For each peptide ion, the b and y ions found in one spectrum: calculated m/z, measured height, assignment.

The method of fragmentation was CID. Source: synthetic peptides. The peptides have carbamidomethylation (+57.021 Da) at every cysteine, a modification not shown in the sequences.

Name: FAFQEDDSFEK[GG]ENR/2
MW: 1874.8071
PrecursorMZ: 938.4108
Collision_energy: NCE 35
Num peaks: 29
289.162 11 y2
366.181 5 b3
418.204 24 y3
494.240 8 b4
512.246 2 y7^2+
623.282 9 b5
627.273 1 y9^2+
660.342 62 y4
691.795 3 y10^2+
729.812 3 b11^2+
738.309 20 b6
755.824 12 y11^2+
789.385 45 y5
794.334 2 b12^2+
829.358 100 y12^2+
851.355 2 b13^2+
853.336 19 b7
864.877 7 y13^2+
1023.485 54 y7
1087.437 7 b9
1138.512 38 y8
1216.479 10 b10
1253.539 57 y9
1382.582 47 y10
1458.617 13 b11
1510.641 7 y11
1587.660 7 b12
1657.709 2 y12
1701.703 4 b13

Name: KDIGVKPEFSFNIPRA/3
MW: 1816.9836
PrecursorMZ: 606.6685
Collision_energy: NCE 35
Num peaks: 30
244.129 3 b2
343.209 15 y3
357.213 4 b3
434.250 1 b8^2+
456.293 8 y4
476.256 1 y8^2+
507.785 1 b9^2+
513.303 14 b5
540.777 1 y9^2+
551.301 2 b10^2+
570.336 19 y5
589.304 18 y10^2+
624.835 2 b11^2+
641.398 5 b6
653.351 7 y11^2+
681.856 4 b12^2+
702.885 2 y12^2+
717.404 11 y6
731.396 22 y13^2+
738.451 5 b7
786.925 2 b14^2+
787.938 44 y14^2+
804.436 12 y7
845.452 100 y15^2+
864.975 3 b15^2+
867.493 1 b8
951.505 6 y8
1014.562 1 b9
1080.547 1 y9
1177.600 12 y10

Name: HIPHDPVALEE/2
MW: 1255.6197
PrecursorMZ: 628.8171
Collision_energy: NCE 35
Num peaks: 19
251.150 12 b2
277.103 4 y2
390.187 3 y3
398.709 5 b7^2+
434.227 24 b8^2+
461.224 4 y4
485.262 3 b4
490.769 35 b9^2+
555.291 100 b10^2+
560.293 2 y5
600.289 15 b5
657.345 12 y6
772.372 3 y7
796.410 13 b7
867.447 18 b8
980.531 26 b9
1006.484 31 y9
1109.574 2 b10
1119.568 1 y10

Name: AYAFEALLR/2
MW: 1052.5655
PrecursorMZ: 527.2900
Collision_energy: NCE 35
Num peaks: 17
175.119 6 y1
235.108 34 b2
288.203 18 y2
306.145 23 b3
374.721 1 y6^2+
401.287 16 y3
410.240 9 y7^2+
453.213 12 b4
472.324 25 y4
491.771 9 y8^2+
582.256 10 b5
601.367 40 y5
653.293 9 b6
748.435 56 y6
766.377 13 b7
819.472 100 y7
879.461 9 b8

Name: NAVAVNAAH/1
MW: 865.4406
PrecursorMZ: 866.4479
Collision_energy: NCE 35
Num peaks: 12
285.156 8 b3
298.151 3 y3
356.193 29 b4
412.194 54 y4
455.261 29 b5
511.262 33 y5
569.304 10 b6
582.299 51 y6
640.341 73 b7
681.368 33 y7
711.378 100 b8
752.405 19 y8

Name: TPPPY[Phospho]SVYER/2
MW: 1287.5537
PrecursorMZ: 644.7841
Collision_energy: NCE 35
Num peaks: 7
199.108 1 b2
497.208 3 y7^2+
545.734 100 y8^2+
594.260 12 y9^2+
636.243 4 b5
993.408 4 y7
1090.460 22 y8

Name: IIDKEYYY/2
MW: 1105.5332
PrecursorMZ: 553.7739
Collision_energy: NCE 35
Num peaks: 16
182.081 21 y1
227.175 22 b2
342.202 3 b3
345.145 15 y2
440.690 1 y6^2+
463.237 11 b7^2+
470.297 1 b4
497.232 2 y7^2+
508.208 3 y3
599.340 3 b5
637.250 1 y4
762.403 21 b6
765.345 5 y5
880.372 100 y6
925.467 74 b7
993.456 7 y7

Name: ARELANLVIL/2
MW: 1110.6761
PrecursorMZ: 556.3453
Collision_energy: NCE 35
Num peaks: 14
228.146 1 b2
245.186 39 y2
344.254 3 y3
384.722 3 b7^2+
434.256 29 b8^2+
457.338 2 y4
470.272 2 b4
490.798 100 b9^2+
541.309 3 b5
655.352 3 b6
768.436 9 b7
867.505 90 b8
884.545 4 y8
980.589 5 b9

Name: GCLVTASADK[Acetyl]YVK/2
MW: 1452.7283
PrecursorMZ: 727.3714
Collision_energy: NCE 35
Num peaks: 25
218.059 3 b2
246.181 2 y2
331.143 22 b3
409.245 7 y3
430.212 19 b4
512.769 6 y9^2+
531.260 13 b5
562.303 1 y10^2+
579.350 5 y4
602.297 28 b6
618.845 5 y11^2+
689.329 12 b7
694.377 25 y5
698.861 2 y12^2+
760.366 6 b8
765.414 29 y6
852.446 62 y7
875.393 4 b9
923.483 44 y8
1024.531 100 y9
1045.498 7 b10
1123.599 34 y10
1208.562 6 b11
1236.683 8 y11
1307.630 23 b12

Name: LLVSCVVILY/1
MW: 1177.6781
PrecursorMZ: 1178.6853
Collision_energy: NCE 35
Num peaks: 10
413.276 1 b4
573.307 3 b5
606.386 4 y5
672.375 29 b6
766.417 3 y6
771.443 33 b7
853.449 5 y7
884.527 78 b8
952.517 14 y8
997.611 100 b9

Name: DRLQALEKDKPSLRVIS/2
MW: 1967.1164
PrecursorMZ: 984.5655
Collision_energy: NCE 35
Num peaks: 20
587.388 1 y5
674.420 1 y6
691.375 1 b12^2+
697.399 2 b6
747.917 1 b13^2+
771.472 6 y7
825.968 3 b14^2+
826.442 12 b7
875.502 4 b15^2+
899.567 100 y8
927.052 65 y16^2+
932.044 22 b16^2+
954.537 25 b8
1014.594 4 y9
1069.564 79 b9
1142.689 7 y10
1197.659 3 b10
1271.732 1 y11
1384.816 1 y12
1696.996 1 y15

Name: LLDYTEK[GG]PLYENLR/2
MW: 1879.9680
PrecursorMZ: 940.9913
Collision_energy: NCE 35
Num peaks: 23
342.202 3 b3
402.246 4 y3
531.289 9 y4
573.817 3 y8^2+
606.313 2 b5
688.862 3 y10^2+
694.352 11 y5
735.356 4 b6
770.394 10 y11^2+
807.436 3 y6
827.907 8 y12^2+
884.449 12 y13^2+
904.489 100 y7
977.494 25 b7
1146.627 23 y8
1187.631 4 b9
1275.669 13 y9
1350.694 5 b10
1376.717 12 y10
1479.737 2 b11
1539.780 1 y11
1654.807 1 y12
1706.864 1 b13

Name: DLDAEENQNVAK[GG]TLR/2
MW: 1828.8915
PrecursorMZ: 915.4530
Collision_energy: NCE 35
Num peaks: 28
288.203 4 y2
344.145 10 b3
389.251 51 y3
415.182 6 b4
544.225 11 b5
579.323 2 y9^2+
631.389 47 y4
643.844 3 y10^2+
673.268 11 b6
702.426 100 y5
708.365 10 y11^2+
743.884 34 y12^2+
771.855 1 b13^2+
787.310 6 b7
801.494 58 y6
828.397 1 b14^2+
857.940 7 y14^2+
1029.412 6 b9
1043.596 26 y8
1128.480 30 b10
1157.639 50 y9
1199.517 10 b11
1286.681 40 y10
1415.724 10 y11
1441.655 20 b12
1486.761 2 y12
1542.703 3 b13
1655.787 8 b14

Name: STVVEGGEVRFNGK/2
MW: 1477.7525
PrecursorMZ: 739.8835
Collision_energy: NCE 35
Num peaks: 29
288.155 13 b3
318.177 4 y3
387.224 11 b4
425.233 4 y7^2+
465.246 11 y4
482.254 7 y9^2+
507.764 4 b10^2+
516.266 7 b5
546.775 17 y10^2+
573.288 4 b6
581.299 9 b11^2+
596.309 65 y11^2+
621.347 28 y5
630.309 11 b7
638.320 6 b12^2+
645.844 44 y12^2+
666.831 11 b13^2+
696.367 22 y13^2+
720.415 35 y6
759.352 4 b8
849.458 9 y7
906.479 30 y8
963.501 100 y9
1014.521 17 b10
1092.543 81 y10
1161.590 9 b11
1191.612 24 y11
1275.633 13 b12
1332.654 7 b13